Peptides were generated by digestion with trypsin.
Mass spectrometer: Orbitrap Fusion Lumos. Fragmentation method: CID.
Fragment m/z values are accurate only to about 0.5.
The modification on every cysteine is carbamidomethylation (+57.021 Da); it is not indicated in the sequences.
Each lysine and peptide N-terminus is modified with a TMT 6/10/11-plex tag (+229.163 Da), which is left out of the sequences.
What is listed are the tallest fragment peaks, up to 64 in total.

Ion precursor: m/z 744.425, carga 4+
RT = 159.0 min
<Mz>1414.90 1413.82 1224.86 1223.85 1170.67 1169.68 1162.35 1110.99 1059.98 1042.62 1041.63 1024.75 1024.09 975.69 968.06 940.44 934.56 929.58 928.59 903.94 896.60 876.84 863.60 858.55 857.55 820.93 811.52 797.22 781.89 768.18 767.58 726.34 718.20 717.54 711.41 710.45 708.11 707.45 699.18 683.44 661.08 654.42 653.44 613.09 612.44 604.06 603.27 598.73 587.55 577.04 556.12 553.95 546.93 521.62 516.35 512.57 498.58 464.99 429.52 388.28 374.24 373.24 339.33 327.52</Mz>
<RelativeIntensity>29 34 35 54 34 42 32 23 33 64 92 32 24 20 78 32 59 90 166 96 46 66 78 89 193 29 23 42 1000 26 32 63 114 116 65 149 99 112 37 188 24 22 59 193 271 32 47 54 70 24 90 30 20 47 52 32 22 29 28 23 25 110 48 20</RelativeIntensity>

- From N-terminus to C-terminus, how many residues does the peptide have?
  Peptide length = 22 residues.

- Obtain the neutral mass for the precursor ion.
  2973.671 Da, found by subtracting 1.00728 from the m/z and multiplying the difference by 4.

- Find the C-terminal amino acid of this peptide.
  The residue is arginine (R).

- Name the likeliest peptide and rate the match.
  KPPNQSLPLQPFQLAFGHQVNR
Estimated confidence: firm, 99%
Next best: none found

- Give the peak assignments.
  y3 (388.28), y4 (516.35), b6 2+ (556.12), b1 (587.55), b7 2+ (612.44), y5 (653.44), y5 13C (654.42), b8 2+ (661.08), y12 2+ (707.45), y6 (710.45), y6 13C (711.41), b9 2+ (717.54), b10 2+ (781.89), y7 (857.55), y7 13C (858.55), b12 2+ (903.94), y8 (928.59), y8 13C (929.58), y9 (1041.63), y9 13C (1042.62), y10 (1169.68), y10 13C (1170.67), b7 (1223.85), b7 13C (1224.86), y12 (1413.82), y12 13C (1414.90)